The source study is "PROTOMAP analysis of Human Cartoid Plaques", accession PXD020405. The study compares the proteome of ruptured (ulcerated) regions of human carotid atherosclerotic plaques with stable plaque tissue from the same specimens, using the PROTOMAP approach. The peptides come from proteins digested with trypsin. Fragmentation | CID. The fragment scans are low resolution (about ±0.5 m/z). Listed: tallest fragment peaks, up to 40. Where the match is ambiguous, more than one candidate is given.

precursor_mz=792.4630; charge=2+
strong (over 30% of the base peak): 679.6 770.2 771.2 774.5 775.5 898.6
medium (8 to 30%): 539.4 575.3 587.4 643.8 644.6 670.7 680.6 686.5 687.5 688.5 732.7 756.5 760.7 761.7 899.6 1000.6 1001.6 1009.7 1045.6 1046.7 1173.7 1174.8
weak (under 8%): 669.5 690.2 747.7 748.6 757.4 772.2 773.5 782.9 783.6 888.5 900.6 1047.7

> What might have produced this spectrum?
LIALQM[+15.9949]PLLTEGIR
Certainty: firm, 99%
Alternatives: nothing close

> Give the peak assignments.
y8 = 898.6, y12^2 = 679.6, y9 = 1045.6, y8 iso1 = 899.6, b6 = 686.5, y5 = 575.3, y10 = 1173.7, y9 iso1 = 1046.7, y10^2 = 587.4, y10 iso1 = 1174.8, y6 = 688.5, b9 = 1009.7, b5 = 539.4, b6 iso1 = 687.5, b6-NH3 = 669.5

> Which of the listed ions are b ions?
b5, b6 and b9.

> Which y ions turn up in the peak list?
y5, y6, y8, y9, y10 and y12.

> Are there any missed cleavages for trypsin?
None.